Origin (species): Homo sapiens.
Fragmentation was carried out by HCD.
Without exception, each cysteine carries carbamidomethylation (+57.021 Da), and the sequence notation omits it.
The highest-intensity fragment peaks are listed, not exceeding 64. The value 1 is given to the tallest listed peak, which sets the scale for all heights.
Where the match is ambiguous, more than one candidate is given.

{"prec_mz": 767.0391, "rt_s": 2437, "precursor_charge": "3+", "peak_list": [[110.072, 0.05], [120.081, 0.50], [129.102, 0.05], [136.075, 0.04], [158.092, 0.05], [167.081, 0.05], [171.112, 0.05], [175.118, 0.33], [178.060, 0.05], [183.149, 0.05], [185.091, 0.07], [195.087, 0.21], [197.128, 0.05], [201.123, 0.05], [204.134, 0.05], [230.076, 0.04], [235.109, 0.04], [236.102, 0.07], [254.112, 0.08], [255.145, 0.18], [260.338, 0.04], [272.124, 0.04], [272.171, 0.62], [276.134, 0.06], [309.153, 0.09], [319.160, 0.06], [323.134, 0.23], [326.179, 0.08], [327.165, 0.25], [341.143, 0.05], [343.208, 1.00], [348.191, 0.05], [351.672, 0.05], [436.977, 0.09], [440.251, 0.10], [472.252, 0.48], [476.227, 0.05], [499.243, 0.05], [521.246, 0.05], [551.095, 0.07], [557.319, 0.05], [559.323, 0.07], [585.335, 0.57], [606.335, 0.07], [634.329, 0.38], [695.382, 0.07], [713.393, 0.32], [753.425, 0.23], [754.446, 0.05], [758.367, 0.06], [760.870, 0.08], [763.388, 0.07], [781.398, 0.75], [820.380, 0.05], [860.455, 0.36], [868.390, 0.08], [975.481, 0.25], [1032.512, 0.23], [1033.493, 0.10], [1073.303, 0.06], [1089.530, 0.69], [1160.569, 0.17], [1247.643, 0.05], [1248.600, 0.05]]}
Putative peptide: GHPTQIFPSSSAGGDFQLEAPR
Match confidence: almost certain
Competing matches: none found
Molecular formula: C101H151N29O33
Precursor mass error: -3.2 ppm
Backbone bonds with an ion: 15 of 21
Species: Homo sapiens
Precursor neutral mass: 2298.095 Da
Order not shown by the fragments: G1-H2, P3-Q5, P8-S11
Interpreted peaks: 343.208 = y(3), 781.398 = b(7), 1089.530 = y(10), 272.171 = y(2), 585.335 = y(5), 120.081 = Imm-F, 472.252 = y(4), 634.329 = b(6), 860.455 = y(7), 175.118 = y(1), 713.393 = y(6), 327.165 = int PTQ, 975.481 = y(8), 1032.512 = y(9), 195.087 = b(2), 255.145 = y(2)-NH3, 1160.569 = y(11), 440.251 = int PTQI, 309.153 = b(6)-NH3^2, 326.179 = y(3)-NH3, 254.112 = int PSS-H2O, 606.335 = a(6), 763.388 = b(7)-H2O, 695.382 = y(6)-H2O, 185.091 = int PS, 276.134 = int FQ, 521.246 = b(5), 348.191 = y(6)-H2O^2, 110.072 = Imm-H, 167.081 = int PS-H2O, 158.092 = y(1)-NH3, 230.076 = int GGD, 272.124 = int PSS